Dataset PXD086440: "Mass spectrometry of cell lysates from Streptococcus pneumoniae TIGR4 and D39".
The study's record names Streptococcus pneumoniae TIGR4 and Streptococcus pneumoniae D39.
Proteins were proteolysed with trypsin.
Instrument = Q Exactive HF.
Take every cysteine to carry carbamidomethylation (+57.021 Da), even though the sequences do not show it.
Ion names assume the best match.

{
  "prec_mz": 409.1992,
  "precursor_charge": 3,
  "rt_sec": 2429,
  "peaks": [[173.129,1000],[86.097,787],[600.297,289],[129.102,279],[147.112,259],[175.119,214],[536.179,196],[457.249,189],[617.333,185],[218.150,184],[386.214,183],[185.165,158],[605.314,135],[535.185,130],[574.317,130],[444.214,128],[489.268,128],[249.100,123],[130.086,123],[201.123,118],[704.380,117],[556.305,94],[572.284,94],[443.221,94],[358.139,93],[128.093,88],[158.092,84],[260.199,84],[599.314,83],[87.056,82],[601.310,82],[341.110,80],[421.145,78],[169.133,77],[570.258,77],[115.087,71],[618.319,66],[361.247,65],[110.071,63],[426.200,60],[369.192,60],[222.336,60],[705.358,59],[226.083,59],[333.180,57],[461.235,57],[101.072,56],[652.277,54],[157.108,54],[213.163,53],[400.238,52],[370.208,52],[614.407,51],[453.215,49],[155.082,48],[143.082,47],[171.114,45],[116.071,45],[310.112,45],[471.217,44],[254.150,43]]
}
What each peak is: imm. L/I (86.097) | a1 (101.072) | imm. H (110.071) | y1-H2O (129.102) | y1-NH3 (130.086) | y1 (147.112) | y2-NH3 (201.123) | y2 (218.150) | b2-NH3 (249.100) | internal HGD (310.112) | y3 (333.180) | b4-NH3 (421.145) | y4-H2O (443.221) | y4-NH3 (444.214) | y4 (461.235) | b5-H2O (535.185) | b5-NH3 (536.179) | y5-H2O (556.305) | y5 (574.317) | b6 (652.277)
Proposed peptide: QHGDDVLQDAK [secure]
Molecular formula: C50H80N16O20
Calculated mass: 1224.5735 Da
Intensity explained: 40%
Backbone bonds with an ion: 5 of 10
From protein: Uncharacterized protein (SPD_1928, A0A0H2ZMP5)
Residues: 75-85
Species: Streptococcus pneumoniae
Order taken from the database: Q1-V6